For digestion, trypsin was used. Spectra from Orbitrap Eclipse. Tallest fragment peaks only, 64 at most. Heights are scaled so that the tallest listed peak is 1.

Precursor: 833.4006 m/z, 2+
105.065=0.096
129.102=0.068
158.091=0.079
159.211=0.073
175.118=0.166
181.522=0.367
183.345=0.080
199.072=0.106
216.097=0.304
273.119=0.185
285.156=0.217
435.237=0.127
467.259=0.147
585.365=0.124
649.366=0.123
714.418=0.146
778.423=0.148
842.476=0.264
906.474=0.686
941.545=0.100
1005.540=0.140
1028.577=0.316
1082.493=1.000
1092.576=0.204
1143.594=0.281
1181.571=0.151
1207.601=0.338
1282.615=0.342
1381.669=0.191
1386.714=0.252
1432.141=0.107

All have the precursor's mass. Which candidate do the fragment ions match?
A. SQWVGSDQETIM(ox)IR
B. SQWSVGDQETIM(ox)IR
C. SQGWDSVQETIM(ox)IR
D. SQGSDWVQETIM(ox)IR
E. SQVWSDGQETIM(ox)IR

Answer: C
Matches among the b and y ions: 6 for A, 6 for B, 10 for C, 8 for D and 6 for E.

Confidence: 99%
Explained peaks:
* 175.118 = y1
* 435.237 = y3
* 649.366 = y5
* 778.423 = y6
* 906.474 = y7
* 1005.540 = y8
* 1092.576 = y9
* 1207.601 = y10
* 216.097 = b2
* 273.119 = b3
* 158.091 = y1-NH3
* 714.418 = y6-CH4SO
* 842.476 = y7-CH4SO
* 941.545 = y8-CH4SO
* 1028.577 = y9-CH4SO
* 1143.594 = y10-CH4SO
* 199.072 = b2-NH3